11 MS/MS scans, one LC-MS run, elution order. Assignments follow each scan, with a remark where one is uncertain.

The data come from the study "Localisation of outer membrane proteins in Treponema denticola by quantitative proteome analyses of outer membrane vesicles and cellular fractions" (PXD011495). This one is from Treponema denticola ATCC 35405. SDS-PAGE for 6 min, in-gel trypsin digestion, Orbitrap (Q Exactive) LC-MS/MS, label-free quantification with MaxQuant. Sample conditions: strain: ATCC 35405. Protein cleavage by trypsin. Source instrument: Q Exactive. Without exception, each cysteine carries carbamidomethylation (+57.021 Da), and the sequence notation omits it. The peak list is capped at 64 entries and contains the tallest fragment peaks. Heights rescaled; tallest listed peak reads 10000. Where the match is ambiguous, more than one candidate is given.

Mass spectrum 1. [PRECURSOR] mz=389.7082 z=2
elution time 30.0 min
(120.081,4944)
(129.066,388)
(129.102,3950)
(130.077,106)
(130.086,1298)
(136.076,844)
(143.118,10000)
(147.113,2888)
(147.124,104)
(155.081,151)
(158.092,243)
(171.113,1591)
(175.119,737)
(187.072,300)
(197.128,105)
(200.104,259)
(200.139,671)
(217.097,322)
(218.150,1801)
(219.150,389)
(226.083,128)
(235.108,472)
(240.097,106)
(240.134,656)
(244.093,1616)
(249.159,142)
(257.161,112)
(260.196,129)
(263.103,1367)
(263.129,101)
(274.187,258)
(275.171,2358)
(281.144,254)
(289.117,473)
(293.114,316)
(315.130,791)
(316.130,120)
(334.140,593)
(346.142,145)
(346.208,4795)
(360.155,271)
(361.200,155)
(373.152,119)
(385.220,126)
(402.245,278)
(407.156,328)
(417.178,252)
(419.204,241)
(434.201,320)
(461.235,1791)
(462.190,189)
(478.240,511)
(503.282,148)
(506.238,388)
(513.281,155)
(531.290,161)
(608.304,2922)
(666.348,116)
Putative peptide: AVFDAGAK (confidence 0.95)
Assignments: 143.118 -> a2; 120.081 -> Imm-F; 346.208 -> y4; 129.102 -> y1-H2O; 608.304 -> y6; 147.113 -> y1; 275.171 -> y3; 218.150 -> y2; 461.235 -> y5; 244.093 -> internal DAG; 171.113 -> b2; 263.103 -> internal FD; 130.086 -> y1-NH3; 315.130 -> internal DAGA; 200.139 -> y2-H2O; 334.140 -> internal FDA; 235.108 -> internal FD-CO; 129.066 -> internal AG; 187.072 -> internal DA; 200.104 -> internal AGA; 257.161 -> y3-H2O

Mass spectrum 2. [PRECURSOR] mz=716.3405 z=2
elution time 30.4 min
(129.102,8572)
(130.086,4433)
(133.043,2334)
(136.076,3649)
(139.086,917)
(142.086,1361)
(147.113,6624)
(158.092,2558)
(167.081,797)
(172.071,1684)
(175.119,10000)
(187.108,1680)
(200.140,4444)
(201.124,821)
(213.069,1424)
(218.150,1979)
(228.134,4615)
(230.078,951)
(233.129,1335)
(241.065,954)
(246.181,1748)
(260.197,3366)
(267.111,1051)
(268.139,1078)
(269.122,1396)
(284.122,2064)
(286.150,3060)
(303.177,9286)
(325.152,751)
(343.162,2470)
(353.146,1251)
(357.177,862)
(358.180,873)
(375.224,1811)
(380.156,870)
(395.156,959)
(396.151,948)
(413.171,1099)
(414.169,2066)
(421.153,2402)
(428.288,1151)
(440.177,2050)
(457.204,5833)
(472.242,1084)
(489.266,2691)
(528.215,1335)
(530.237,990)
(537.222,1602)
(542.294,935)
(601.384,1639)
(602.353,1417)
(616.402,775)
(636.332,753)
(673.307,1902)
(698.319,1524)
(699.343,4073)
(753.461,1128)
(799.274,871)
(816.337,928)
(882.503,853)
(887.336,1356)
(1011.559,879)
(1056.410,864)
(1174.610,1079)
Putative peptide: not identified

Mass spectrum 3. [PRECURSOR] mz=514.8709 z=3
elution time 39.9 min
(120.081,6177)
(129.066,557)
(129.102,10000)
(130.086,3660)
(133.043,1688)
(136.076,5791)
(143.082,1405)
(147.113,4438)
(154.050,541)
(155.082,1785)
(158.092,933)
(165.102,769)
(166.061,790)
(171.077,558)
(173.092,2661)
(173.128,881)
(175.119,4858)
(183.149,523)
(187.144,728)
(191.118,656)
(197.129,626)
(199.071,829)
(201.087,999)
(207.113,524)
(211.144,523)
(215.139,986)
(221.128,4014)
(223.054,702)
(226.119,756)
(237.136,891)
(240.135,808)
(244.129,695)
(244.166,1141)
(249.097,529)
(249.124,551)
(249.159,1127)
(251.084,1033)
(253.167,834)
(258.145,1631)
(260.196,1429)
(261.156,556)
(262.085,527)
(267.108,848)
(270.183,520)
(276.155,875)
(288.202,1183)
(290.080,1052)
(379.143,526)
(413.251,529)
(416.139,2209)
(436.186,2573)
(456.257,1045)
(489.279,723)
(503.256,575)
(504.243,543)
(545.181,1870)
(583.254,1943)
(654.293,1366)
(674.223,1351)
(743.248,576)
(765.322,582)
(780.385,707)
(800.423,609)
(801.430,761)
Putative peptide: no peptide assigned

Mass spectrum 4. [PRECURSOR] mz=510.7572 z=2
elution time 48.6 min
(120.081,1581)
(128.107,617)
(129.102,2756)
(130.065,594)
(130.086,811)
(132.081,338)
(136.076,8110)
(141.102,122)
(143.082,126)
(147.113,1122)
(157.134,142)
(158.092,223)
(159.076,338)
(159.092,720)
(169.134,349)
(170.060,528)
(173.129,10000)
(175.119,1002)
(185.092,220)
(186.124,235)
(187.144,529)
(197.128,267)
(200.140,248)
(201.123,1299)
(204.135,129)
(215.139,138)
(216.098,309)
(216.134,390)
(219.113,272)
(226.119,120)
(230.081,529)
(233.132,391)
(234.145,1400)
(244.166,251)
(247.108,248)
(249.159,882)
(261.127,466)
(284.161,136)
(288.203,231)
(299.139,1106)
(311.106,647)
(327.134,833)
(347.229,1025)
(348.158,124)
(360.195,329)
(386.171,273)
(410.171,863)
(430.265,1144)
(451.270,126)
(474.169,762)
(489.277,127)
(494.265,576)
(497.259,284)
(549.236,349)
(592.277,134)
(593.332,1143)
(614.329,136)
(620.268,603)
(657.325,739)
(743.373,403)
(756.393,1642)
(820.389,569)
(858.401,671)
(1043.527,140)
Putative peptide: SLYYM[+15.9949]LSK (confidence 0.98)
Assignments: 173.129 -> a2; 136.076 -> Imm-Y; 129.102 -> y1-H2O; 756.393 -> y6-CH4SO; 234.145 -> y2; 201.123 -> b2; 430.265 -> y4-CH4SO; 593.332 -> y5-CH4SO; 147.113 -> y1; 299.139 -> internal YY-CO; 347.229 -> y3; 327.134 -> internal YY; 130.086 -> y1-NH3; 474.169 -> internal YYM[+15.9949]; 657.325 -> y5; 311.106 -> internal YM[+15.9949]; 494.265 -> y4; 820.389 -> y6; 261.127 -> internal M[+15.9949]L; 233.132 -> internal M[+15.9949]L-CO; 216.134 -> y2-H2O; 348.158 -> internal M[+15.9949]LS

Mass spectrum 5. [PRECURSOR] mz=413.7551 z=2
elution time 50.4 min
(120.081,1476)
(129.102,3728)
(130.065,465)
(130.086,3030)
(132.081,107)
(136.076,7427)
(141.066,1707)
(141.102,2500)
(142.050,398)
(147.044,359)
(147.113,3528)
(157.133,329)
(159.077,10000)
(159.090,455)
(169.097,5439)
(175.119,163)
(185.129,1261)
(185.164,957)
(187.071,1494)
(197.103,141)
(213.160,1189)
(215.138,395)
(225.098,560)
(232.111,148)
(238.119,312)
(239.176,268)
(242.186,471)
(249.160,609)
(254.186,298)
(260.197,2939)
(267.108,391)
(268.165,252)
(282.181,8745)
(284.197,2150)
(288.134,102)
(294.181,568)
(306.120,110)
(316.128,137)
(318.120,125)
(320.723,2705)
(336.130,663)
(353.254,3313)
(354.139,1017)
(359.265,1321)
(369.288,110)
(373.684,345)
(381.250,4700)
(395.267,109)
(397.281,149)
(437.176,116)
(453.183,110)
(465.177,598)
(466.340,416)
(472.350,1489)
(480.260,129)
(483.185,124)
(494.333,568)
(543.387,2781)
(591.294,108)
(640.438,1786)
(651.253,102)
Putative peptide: DAPALVIK (confidence 0.95)
Assignments: 159.077 -> a2; 282.181 -> internal PAL; 381.250 -> internal PALV; 129.102 -> y1-H2O; 147.113 -> y1; 130.086 -> y1-NH3; 260.197 -> y2; 543.387 -> y5; 320.723 -> y6(2+); 284.197 -> internal ALV; 640.438 -> y6; 187.071 -> b2; 472.350 -> y4; 359.265 -> y3; 494.333 -> internal PALVI; 242.186 -> y2-H2O; 397.281 -> internal ALVI

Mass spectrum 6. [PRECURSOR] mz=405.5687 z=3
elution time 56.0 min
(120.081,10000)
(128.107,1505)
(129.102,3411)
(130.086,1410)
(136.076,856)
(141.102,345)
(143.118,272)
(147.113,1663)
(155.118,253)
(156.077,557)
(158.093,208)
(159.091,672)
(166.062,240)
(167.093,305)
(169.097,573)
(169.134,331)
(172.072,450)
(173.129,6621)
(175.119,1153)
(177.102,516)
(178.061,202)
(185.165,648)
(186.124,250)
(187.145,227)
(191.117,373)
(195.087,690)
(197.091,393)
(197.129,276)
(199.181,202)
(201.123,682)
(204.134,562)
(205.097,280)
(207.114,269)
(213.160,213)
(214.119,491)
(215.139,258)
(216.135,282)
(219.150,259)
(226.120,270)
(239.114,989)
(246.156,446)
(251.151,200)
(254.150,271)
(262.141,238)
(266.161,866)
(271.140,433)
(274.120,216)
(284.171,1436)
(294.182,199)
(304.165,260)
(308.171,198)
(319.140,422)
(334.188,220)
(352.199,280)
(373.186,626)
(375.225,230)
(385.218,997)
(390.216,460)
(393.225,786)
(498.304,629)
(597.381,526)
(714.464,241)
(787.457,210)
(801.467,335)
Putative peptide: SIVNGFVLTHK (confidence 0.95)
Assignments: 120.081 -> Imm-F; 173.129 -> a2; 129.102 -> y1-H2O; 147.113 -> y1; 284.171 -> y2; 130.086 -> y1-NH3; 385.218 -> y3; 239.114 -> internal TH; 266.161 -> y2-H2O; 201.123 -> b2; 185.165 -> internal IV-CO; 498.304 -> y4; 177.102 -> internal GF-CO; 214.119 -> internal VN; 172.072 -> internal NG; 271.140 -> internal VNG; 319.140 -> internal NGF; 801.467 -> y7; 352.199 -> internal LTH; 205.097 -> internal GF; 197.129 -> internal LT-H2O; 304.165 -> internal GFV; 215.139 -> internal LT; 186.124 -> internal VN-CO; 187.145 -> internal LT-CO; 334.188 -> internal LTH-H2O; 213.160 -> internal IV

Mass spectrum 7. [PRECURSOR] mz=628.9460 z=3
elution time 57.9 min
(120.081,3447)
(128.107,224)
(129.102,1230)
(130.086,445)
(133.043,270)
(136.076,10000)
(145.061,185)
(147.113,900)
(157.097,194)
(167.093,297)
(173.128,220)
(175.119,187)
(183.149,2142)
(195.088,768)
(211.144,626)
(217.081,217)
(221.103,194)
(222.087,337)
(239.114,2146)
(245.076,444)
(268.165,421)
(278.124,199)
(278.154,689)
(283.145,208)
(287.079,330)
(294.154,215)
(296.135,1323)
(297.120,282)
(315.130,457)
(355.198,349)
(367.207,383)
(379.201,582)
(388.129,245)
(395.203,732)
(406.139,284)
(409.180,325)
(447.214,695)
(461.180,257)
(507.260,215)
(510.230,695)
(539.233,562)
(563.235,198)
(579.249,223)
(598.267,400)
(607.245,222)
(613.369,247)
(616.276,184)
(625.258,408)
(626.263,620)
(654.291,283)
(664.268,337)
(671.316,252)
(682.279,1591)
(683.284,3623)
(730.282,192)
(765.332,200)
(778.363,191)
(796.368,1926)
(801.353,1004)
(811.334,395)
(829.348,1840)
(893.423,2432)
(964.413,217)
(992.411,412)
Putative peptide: no confident match

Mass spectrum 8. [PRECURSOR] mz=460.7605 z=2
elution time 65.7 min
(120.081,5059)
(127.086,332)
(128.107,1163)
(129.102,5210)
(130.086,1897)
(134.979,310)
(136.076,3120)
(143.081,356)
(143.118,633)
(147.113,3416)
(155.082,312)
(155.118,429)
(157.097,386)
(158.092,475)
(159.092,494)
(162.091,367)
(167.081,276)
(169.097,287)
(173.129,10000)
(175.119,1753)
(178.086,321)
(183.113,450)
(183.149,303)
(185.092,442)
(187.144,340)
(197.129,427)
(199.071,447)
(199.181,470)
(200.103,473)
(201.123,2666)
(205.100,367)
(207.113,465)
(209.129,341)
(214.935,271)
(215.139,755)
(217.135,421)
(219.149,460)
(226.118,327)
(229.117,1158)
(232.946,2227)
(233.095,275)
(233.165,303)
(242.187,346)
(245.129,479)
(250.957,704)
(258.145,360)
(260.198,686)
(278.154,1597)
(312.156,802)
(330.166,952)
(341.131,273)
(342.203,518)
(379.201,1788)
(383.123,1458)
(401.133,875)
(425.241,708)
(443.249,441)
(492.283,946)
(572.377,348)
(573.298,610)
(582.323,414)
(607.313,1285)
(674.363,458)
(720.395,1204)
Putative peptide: SLIDITMK (confidence 0.95)
Assignments: 173.129 -> a2; 129.102 -> y1-H2O; 147.113 -> y1; 201.123 -> b2; 130.086 -> y1-NH3; 379.201 -> y3; 278.154 -> y2; 607.313 -> y5; 720.395 -> y6; 330.166 -> internal DIT; 492.283 -> y4; 312.156 -> internal DIT-H2O; 342.203 -> internal LID; 183.113 -> b2-H2O; 443.249 -> internal IDIT

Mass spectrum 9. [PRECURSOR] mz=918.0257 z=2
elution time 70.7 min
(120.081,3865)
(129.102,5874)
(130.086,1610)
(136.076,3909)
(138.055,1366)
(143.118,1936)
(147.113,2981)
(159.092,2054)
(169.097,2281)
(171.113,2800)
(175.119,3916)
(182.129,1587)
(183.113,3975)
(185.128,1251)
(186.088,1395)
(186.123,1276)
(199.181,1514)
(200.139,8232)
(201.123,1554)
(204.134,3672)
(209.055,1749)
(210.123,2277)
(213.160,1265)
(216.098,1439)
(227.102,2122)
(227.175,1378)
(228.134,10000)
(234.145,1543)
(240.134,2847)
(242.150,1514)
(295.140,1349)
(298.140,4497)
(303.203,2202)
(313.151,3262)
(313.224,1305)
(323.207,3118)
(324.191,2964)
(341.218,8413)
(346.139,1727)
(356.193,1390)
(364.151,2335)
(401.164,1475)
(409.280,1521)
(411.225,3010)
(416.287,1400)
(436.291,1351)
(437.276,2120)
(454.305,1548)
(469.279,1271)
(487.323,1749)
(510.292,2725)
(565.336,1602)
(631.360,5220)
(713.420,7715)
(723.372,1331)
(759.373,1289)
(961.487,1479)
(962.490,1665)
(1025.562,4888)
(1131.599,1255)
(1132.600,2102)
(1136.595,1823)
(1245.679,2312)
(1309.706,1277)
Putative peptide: no peptide assigned

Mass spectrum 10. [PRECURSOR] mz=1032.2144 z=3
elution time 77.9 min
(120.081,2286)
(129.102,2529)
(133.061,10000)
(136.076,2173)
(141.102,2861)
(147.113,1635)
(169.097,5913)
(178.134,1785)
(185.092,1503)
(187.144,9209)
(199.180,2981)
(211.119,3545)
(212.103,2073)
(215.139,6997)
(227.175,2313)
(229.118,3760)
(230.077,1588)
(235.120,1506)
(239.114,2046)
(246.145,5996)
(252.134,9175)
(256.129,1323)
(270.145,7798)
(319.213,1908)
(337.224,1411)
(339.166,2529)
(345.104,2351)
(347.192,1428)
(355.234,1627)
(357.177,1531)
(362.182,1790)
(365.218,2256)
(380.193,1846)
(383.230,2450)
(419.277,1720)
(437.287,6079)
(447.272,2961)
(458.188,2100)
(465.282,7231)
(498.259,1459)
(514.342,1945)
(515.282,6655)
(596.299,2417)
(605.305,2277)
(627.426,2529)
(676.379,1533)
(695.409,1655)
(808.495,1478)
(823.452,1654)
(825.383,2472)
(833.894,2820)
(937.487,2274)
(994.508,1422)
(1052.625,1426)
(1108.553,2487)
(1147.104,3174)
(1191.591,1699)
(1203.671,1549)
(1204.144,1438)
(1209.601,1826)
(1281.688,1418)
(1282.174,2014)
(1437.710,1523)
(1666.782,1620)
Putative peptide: not identified

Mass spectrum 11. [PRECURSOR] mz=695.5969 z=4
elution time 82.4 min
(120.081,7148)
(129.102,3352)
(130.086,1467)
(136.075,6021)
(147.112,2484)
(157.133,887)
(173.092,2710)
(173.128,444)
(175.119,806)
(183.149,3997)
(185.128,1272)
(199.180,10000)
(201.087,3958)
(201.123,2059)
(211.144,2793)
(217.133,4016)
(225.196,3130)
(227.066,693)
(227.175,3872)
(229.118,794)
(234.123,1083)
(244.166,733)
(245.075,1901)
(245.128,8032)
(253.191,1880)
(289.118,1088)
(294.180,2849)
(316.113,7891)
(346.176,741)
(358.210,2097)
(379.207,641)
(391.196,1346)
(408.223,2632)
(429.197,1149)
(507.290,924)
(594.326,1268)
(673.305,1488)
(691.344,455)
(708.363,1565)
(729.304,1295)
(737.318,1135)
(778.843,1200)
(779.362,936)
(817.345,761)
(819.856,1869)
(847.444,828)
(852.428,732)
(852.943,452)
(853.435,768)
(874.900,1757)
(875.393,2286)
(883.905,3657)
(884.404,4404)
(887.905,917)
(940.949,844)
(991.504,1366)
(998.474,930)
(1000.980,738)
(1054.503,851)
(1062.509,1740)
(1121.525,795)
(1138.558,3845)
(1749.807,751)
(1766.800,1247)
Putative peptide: no peptide assigned